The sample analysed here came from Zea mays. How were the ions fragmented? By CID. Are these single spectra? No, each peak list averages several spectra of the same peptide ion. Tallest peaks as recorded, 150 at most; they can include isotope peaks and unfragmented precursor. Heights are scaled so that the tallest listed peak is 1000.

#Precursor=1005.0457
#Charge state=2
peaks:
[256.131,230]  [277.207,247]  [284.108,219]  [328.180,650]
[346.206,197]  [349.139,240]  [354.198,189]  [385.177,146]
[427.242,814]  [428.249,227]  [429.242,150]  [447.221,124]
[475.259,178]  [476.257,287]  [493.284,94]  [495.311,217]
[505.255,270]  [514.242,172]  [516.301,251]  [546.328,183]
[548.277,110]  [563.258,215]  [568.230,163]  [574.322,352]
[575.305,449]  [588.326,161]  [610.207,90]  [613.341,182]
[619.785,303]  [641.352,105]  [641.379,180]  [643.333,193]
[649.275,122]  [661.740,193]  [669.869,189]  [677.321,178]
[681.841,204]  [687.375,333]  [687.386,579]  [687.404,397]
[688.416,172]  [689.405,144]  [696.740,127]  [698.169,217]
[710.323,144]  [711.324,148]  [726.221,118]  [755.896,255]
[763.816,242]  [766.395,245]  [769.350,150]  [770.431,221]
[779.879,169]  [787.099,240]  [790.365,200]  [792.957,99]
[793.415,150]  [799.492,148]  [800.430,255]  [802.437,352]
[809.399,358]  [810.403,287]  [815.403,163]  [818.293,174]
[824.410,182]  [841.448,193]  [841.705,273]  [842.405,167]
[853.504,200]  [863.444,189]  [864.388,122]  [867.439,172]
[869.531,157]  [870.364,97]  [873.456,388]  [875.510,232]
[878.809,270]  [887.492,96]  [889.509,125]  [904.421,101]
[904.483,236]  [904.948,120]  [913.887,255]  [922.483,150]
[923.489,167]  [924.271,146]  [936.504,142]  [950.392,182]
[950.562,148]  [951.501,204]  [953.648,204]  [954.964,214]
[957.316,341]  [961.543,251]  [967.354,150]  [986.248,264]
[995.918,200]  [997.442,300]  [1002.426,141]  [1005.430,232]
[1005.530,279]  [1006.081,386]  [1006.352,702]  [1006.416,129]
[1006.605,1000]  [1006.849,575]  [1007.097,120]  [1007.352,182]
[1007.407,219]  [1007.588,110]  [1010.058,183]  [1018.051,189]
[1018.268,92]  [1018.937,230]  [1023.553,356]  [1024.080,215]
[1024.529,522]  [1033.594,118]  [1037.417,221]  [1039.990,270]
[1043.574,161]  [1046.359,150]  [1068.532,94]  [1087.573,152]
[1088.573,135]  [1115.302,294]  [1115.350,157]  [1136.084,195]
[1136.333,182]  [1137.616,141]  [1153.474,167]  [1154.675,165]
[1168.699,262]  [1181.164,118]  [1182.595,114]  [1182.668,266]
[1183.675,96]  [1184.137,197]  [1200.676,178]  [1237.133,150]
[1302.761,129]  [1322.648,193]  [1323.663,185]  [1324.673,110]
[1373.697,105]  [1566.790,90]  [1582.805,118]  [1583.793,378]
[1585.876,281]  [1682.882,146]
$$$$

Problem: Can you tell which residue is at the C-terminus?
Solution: Lysine, K.

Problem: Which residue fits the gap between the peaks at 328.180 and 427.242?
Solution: The residue mass of valine (V) is 99.068, which matches the gap of 99.062.

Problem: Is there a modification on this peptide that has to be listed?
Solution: No modification to report.

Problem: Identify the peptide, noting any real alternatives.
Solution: DIVVFIDAITIVFEEASK
Probability: 0.99

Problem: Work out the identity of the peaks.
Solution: 563.258 (y5), 710.323 (y6), 809.399 (y7), 922.483 (y8), 1023.553 (y9), 1322.648 (y12), 1582.805 (y14), 841.448 (y15++), 328.180 (b3), 427.242 (b4), 574.322 (b5), 687.404 (b6), 802.437 (b7), 873.456 (b8), 1087.573 (b10), 1200.676 (b11), 904.483 (y8-H2O), 1182.668 (b11-H2O), 546.328 (a5), 346.206 (int VVF), 447.221 (int FIDA), 428.249 (b4 isotope), 688.416 (b6 isotope), 810.403 (y7 isotope), 923.489 (y8 isotope), 1088.573 (b10 isotope), 1183.675 (b11-H2O isotope), 1323.663 (y12 isotope), 1324.673 (y12 2nd isotope)

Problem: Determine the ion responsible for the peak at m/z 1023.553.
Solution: m/z 1023.553 is identified as y9, representing the last 9 residues (TIVFEEASK), charge 1+.

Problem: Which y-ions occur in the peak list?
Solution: y5, y6, y7, y8, y9, y12, y14 and y15.

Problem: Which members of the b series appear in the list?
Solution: b3, b4, b5, b6, b7, b8, b10 and b11.